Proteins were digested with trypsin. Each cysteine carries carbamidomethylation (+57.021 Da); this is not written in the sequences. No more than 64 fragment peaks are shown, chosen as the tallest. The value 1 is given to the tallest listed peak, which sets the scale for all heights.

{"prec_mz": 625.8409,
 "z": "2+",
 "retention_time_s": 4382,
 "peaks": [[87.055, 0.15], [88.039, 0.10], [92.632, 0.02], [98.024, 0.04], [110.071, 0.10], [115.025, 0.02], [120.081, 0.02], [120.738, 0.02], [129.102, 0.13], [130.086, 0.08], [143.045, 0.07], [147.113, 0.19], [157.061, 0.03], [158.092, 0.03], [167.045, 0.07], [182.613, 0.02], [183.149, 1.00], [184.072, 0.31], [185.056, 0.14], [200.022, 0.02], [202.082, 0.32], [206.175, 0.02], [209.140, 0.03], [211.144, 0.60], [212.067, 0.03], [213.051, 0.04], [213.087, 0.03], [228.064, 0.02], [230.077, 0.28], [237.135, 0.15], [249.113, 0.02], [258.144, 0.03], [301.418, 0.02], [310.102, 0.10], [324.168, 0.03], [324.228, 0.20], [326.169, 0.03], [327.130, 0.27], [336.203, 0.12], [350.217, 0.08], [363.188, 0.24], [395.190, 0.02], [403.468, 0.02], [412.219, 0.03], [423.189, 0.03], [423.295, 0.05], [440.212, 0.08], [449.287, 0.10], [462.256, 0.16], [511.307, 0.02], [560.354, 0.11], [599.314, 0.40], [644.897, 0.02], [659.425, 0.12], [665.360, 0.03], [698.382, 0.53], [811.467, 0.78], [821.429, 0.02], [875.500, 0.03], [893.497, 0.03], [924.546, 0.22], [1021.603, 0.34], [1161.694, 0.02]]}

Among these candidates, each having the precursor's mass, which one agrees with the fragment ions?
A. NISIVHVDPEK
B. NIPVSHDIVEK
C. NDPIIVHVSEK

Best fit: C

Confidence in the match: very high, 99%
Peak annotations:
int PI-CO: 183.149
y7: 811.467
int PI: 211.144
y6: 698.382
y5: 599.314
y9: 1021.603
a2: 202.082
b2: 230.077
b3: 327.130
y3: 363.188
y8: 924.546
int PII: 324.228
y1: 147.113
y4: 462.256
a1: 87.055
int VH: 237.135
y1-H2O: 129.102
int VHV: 336.203
int PIIVHV: 659.425
int PIIVH: 560.354
b3-NH3: 310.102
imm(H): 110.071
int IVHV: 449.287
imm(D): 88.039
y1-NH3: 130.086
int IVH: 350.217
b4: 440.212
int PIIV: 423.295
b2-NH3: 213.051
b4-NH3: 423.189
a4: 412.219
b2-H2O: 212.067
int HVS: 324.168
y2-H2O: 258.144
int DP: 213.087
int VH-CO: 209.140
int DPI: 326.169
y9++: 511.307